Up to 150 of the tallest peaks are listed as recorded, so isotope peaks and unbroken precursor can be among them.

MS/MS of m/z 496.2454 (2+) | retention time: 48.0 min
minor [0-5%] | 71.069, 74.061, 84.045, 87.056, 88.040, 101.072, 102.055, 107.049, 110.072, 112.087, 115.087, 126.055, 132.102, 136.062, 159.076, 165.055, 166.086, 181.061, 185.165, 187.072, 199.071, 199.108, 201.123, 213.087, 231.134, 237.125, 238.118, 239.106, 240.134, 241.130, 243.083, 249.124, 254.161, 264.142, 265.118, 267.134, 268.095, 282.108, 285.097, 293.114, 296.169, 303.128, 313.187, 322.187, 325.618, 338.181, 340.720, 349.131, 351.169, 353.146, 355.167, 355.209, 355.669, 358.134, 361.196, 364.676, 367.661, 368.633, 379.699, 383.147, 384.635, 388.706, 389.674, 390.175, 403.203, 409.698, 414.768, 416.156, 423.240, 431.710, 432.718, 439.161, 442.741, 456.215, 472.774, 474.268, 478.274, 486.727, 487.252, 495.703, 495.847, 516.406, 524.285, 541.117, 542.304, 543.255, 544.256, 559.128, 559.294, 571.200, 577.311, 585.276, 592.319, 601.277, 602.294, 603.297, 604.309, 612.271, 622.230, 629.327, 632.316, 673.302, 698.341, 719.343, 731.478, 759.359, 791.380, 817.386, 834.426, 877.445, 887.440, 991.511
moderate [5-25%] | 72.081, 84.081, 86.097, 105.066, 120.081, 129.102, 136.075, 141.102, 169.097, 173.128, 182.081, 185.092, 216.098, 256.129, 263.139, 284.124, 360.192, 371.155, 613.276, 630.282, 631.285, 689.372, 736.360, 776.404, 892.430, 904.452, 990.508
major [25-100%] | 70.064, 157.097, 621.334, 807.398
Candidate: SPADPTRTF - 0.99
Chemical formula: C43H66N12O15
Monoisotopic mass: 990.4771 Da
Intensity explained: 54%
Bonds covered: 7 of 8
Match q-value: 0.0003
Species: Homo sapiens
Peak identities:
70.064 → P immonium
74.061 → T immonium
88.040 → D immonium
112.087 → R-NH3 immonium
120.081 → F immonium
141.102 → int(PA-CO)
157.097 → a2
159.076 → int(AD-CO)
166.086 → y1
169.097 → int(PA)
185.092 → b2
187.072 → int(AD)
199.108 → int(PT)
213.087 → int(DP)
238.118 → b3-H2O
249.124 → y2-H2O
256.129 → b3
267.134 → y2
284.124 → int(PAD)
353.146 → b4-H2O
355.209 → int(PTR)
371.155 → b4
524.285 → y4
604.309 → y5-NH3
621.334 → y5
736.360 → y6
807.398 → y7
904.452 → y8
Apparently also in the isolation window: SQSPNGVRF/2 at m/z 496.25, with b2 216.098, b3 303.128, y2 322.187, y4 478.274, y5 592.319, y6 689.372, y7 776.404

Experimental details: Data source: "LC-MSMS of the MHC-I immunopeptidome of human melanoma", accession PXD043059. The biological source of the sample is Homo sapiens. Sample details: extract: MHC class I immunoprecipitated peptides. Enzyme field: none; sample not digested. Recorded on orbitrap.